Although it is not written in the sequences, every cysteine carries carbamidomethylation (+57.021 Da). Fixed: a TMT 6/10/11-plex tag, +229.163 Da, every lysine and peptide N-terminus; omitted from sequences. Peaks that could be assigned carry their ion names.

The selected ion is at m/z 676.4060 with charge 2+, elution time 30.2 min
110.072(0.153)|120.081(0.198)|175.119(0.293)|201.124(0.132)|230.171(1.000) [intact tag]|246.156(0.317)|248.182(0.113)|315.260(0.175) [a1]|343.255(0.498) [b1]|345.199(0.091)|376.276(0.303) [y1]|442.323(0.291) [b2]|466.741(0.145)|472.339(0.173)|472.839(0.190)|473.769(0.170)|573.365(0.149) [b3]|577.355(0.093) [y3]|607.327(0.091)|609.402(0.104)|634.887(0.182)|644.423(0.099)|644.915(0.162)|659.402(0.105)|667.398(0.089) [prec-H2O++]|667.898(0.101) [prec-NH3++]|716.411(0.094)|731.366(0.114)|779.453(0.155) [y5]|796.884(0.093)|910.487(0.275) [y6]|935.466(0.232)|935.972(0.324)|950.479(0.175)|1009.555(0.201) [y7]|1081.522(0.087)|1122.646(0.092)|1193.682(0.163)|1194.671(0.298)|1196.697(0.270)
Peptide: LVMTTNSK
Estimated probability: 99%
Error: +2.1 ppm; Intensity explained: 42%; Bond coverage: 5 of 7; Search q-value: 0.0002; From protein: Similar to RIKEN cDNA 9330182L06 (Predicted), isoform CRA_a (Elapor2, A6K224); Position in protein: 961-968; Neutral mass: 1350.797 Da; Order not fixed by the main ion series: N6-S7

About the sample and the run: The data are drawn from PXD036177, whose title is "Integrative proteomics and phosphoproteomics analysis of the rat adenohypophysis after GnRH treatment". The biological material was derived from Rattus norvegicus. Sample details: material: adenohypophysis; multiplexed conditions: negative control and GnRH (gonadorelin) treated. Digestion protease: trypsin. Which instrument and fragmentation? Q Exactive HF and HCD.